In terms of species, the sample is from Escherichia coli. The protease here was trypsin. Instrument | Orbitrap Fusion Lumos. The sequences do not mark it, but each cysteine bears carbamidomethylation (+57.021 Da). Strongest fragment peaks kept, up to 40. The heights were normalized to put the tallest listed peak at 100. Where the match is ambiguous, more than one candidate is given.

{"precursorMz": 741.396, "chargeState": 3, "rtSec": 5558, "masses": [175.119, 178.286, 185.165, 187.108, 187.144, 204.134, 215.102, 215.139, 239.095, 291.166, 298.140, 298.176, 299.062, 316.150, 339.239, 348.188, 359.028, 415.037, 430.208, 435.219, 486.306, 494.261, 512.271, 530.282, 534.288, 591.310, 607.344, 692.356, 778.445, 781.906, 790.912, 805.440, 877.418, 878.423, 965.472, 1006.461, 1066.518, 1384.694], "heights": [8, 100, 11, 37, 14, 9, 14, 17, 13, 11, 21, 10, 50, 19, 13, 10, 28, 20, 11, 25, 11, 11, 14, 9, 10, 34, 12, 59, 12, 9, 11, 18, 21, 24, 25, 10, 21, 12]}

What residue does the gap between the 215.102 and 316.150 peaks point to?
The spacing comes out at 101.048. That corresponds to threonine (T), residue mass 101.048.

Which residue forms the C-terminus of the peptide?
Lysine (K)

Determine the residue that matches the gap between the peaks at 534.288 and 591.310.
The difference is 57.022, which corresponds to glycine (G), residue mass 57.021.

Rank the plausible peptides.
DVTLTLPVGLFTCITGVSGSGK, near certain, 99%

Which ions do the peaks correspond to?
204.134 y_2 +GK
291.166 y_3 +S
348.188 y_4 +G
435.219 y_5 +S
534.288 y_6 +V
591.310 y_7 +G
692.356 y_8 +T
805.440 y_9 +I
965.472 y_10 +C
1066.518 y_11 +T
215.102 b_2 +DV
316.150 b_3 +T
530.282 b_5 +LT
298.140 b_3-H2O
512.271 b_5-H2O
187.108 a_2
187.144 internal-TL-CO
215.139 internal-TL

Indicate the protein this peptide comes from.
UvrABC system protein A (uvrA, Q8X5U9), residues 625 to 646.

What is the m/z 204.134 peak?
The ion y_2 gives the peak at m/z 204.134; it corresponds to the last 2 residues (GK), charge 1+.